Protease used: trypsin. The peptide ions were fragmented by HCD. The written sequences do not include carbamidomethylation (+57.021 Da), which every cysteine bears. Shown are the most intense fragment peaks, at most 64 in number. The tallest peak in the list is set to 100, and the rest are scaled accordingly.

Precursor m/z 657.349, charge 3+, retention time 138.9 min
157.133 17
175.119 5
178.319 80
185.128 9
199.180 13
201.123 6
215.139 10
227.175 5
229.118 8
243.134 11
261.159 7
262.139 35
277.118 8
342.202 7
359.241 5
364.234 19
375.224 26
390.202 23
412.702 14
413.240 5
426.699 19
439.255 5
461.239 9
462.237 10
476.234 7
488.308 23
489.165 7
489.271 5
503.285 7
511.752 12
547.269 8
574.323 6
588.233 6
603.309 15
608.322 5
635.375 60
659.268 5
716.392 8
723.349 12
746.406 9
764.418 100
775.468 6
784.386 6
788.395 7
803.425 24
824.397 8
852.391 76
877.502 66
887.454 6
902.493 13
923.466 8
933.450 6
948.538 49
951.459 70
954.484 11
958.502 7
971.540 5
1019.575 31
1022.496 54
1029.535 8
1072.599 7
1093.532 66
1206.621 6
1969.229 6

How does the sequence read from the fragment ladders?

The precursor has m/z 657.349 and charge 3+, which gives a neutral mass of 1969.025 Da.

y fragments, read from the C-terminus, starting with one water and one proton (19.018):
y2 262.139: +243.121 = a mass that would fit D + K, or R + S
y3 375.224: +113.085 = L/I
y4 488.308: +113.084 = L/I
y5 635.375: +147.067 = F
y6 764.418: +129.043 = E
y7 877.502: +113.084 = L/I
y8 948.538: +71.036 = A
y9 1019.575: +71.037 = A
Difference between MH+ and the last y ion: 950.46 = a gap of unknown composition

b series (read from the N-terminus; start 1.007, a proton):
b2 227.175: +226.168 = a mass that would fit L/I + L/I
b3 364.234: +137.059 = H
b5 608.322: +244.088 = a mass that would fit D + E, or M(+15.99) + P
b6 723.349: +115.027 = D
b7 852.391: +129.042 = E
b8 951.459: +99.068 = V
b9 1022.496: +71.037 = A
b10 1093.532: +71.036 = A
b11 1206.621: +113.089 = L/I

Sequence with mass gaps: [gap 226.168]H[gap 244.088]DEVAALEFLL[gap 243.121]. L = Leu or Ile.

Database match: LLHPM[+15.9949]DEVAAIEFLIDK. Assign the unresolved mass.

Gap 226.168 -> LL (226.168)
Gap 244.088 -> PM[+15.9949] (244.088)
Gap 243.121 -> DK (243.122)
Peptide mass: 1969.023 Da (calculated).

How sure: 99%
Labelled peaks:
y6 764.418
b7 852.391
b8 951.459
y7 877.502
b10 1093.532
y5 635.375
b9 1022.496
y8 948.538
y2 262.139
y9 1019.575
y3 375.224
internal IEF 390.202
y4 488.308
b3 364.234
b7++ 426.699
internal AI-CO 157.133
a2 199.180
b9++ 511.752
b6 723.349
internal IE 243.134
internal IE-CO 215.139
internal AI 185.128
internal AIEF 461.239
y6-H2O 746.406
b10-CH4SO 1029.535
a8 923.466
internal EV 229.118
a7 824.397
b10++ 547.269
internal EF 277.118
internal FL 261.159
internal PM[+15.9949]DE 489.165
b9-CH4SO 958.502
internal LID 342.202
internal IEFL 503.285
b7-CH4SO 788.395
b8++ 476.234
b8-H2O 933.450
internal PM[+15.9949]DEV 588.233
b11 1206.621
internal EV-CO 201.123
internal PM[+15.9949]DEVA 659.268
b2 227.175
b5 608.322
y7++ 439.255
internal FLID 489.271